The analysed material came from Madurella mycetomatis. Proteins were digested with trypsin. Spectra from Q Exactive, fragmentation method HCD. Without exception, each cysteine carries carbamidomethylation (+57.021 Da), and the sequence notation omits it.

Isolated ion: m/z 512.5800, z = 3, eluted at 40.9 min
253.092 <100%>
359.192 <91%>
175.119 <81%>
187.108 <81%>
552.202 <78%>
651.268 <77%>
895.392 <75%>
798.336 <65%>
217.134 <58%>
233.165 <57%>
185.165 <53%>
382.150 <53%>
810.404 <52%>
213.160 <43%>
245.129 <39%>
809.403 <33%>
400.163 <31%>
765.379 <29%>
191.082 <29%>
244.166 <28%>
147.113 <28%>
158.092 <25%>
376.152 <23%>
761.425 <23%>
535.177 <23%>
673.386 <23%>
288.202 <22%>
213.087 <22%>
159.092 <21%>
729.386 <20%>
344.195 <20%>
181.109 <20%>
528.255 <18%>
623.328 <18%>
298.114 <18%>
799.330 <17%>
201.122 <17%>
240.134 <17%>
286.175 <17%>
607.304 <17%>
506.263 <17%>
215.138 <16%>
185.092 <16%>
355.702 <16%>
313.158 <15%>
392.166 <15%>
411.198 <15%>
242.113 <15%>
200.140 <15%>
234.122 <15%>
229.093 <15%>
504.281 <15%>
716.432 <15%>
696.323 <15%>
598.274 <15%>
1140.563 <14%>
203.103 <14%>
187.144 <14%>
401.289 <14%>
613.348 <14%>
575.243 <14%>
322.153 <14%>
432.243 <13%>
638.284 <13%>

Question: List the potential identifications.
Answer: HDFKIPFVCGCR
Certainty: 0.99

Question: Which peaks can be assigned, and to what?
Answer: 175.119 is y1 | 392.166 is y3 | 552.202 is y4 | 651.268 is y5 | 798.336 is y6 | 895.392 is y7 | 253.092 is b2 | 400.163 is b3 | 528.255 is b4 | 158.092 is y1-NH3 | 535.177 is y4-NH3 | 382.150 is b3-H2O | 623.328 is b5-H2O | 344.195 is PFV internal | 504.281 is DFKI internal